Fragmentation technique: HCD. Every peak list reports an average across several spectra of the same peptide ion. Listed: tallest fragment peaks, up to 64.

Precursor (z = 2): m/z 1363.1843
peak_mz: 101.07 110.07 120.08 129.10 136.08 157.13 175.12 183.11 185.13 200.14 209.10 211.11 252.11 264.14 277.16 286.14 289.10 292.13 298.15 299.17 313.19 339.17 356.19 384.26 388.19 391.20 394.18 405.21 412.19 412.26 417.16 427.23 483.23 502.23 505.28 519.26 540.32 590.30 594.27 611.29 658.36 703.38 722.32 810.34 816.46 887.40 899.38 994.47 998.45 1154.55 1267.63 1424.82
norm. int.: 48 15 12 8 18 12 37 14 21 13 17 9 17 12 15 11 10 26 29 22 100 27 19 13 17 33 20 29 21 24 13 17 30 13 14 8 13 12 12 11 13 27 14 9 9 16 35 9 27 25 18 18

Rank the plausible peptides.
IAQVQYLVDGLEEIGVVC[+57.0215]QQAGGHAA - near certain, 99%

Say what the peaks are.
y3 at 298.15 | y5 at 412.19 | y6 at 483.23 | y7 at 611.29 | y9 at 899.38 | y10 at 998.45 | y12 at 1154.55 | y13 at 1267.63 | b2 at 185.13 | b3 at 313.19 | b4 at 412.26 | b5 at 540.32 | b6 at 703.38 | b7 at 816.46 | y7-17 at 594.27 | y8-17 at 722.32 | a2 at 157.13 | a4 at 384.26 | int HA at 209.10 | int GGH at 252.11 | int QY-28 at 264.14 | int YL at 277.16 | int DGL at 286.14 | int C[+57.0215]Q at 289.10 | int QY at 292.13 | int AQV at 299.17 | int QVQ at 356.19 | int VQY at 391.20 | int QYL at 405.21 | int C[+57.0215]QQ at 417.16 | int AQVQ at 427.23 | int QVQY at 519.26 | Q immonium at 101.07 | H immonium at 110.07 | Y immonium at 136.08

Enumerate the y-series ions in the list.
y3, y5, y6, y7, y9, y10, y12 and y13.

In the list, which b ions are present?
b2, b3, b4, b5, b6 and b7.

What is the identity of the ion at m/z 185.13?
The identity of the m/z 185.13 peak is b2: the first 2 residues (IA), charge 1+.

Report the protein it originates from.
Tryptophanase (tnaA, P0A853), residues 335 to 360.